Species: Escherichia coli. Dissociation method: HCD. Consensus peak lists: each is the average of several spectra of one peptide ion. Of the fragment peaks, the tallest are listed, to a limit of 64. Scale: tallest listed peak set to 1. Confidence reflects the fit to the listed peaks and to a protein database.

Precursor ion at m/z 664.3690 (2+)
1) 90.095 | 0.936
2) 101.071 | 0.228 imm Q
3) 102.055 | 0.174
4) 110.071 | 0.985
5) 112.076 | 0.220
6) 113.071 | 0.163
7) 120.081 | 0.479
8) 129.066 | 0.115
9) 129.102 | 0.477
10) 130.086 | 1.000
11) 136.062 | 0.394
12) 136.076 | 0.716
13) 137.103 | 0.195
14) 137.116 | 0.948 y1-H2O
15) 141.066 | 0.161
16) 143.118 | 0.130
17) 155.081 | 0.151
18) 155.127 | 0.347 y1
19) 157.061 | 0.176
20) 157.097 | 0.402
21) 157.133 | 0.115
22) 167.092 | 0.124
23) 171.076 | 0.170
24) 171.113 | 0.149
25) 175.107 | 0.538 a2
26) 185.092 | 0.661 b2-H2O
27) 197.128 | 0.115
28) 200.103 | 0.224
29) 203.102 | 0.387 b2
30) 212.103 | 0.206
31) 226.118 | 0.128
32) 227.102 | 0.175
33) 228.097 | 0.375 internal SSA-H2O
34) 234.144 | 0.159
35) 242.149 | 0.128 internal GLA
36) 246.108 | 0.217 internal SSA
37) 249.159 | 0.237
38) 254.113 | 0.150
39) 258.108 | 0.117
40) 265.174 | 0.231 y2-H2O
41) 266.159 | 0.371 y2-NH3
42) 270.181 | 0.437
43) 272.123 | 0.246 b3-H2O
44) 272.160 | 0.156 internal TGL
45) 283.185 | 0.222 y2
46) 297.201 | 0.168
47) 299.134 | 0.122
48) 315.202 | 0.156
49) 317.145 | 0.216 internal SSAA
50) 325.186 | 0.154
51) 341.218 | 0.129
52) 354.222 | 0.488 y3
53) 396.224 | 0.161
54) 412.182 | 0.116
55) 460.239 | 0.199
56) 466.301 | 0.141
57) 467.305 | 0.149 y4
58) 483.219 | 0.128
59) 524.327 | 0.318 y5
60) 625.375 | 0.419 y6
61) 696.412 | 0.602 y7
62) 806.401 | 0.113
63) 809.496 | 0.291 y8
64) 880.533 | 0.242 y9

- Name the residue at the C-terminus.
  Lysine, K.

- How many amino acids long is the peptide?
  14 amino acid residues.

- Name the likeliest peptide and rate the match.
  TTSSAAIATGLAQK(+8.01) (very strong)